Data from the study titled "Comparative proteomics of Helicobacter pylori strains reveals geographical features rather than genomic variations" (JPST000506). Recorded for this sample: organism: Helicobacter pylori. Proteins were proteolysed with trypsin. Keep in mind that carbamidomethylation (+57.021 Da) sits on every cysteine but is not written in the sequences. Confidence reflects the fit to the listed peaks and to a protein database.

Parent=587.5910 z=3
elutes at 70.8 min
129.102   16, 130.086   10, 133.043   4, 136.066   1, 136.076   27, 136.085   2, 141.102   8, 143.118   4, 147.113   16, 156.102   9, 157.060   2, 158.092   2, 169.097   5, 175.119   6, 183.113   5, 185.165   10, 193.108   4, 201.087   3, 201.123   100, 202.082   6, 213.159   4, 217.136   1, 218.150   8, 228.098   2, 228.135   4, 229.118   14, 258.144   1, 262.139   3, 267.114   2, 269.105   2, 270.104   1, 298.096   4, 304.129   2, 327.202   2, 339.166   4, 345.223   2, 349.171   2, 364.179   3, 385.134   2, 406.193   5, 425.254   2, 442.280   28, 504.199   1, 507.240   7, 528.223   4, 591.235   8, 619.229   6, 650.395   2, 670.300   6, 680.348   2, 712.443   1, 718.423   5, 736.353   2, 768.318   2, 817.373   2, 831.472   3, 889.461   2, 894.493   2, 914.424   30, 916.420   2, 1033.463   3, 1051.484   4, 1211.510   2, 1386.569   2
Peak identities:
129.102,y1-H2O
130.086,y1-NH3
133.043,immonium C(cam)
136.076,immonium Y
147.113,y1
201.123,a2
229.118,b2
262.139,y2
298.096,int. CH
349.171,y3
406.193,y4
507.240,y5
670.300,y6
817.373,y7
914.424,y8
1033.463,y9-H2O
1051.484,y9
1211.510,y10
Putative peptide: DISSFCHPFYTGSDK
How sure: 0.99
Modifications: only the fixed ones | Elemental formula: C78H109N19O26S | Error: -0.0 ppm | Protein match: Large ribosomal subunit protein bL31 (rpmE, P66185) | Protein positions: 35-49 | Neutral mass: 1759.751 Da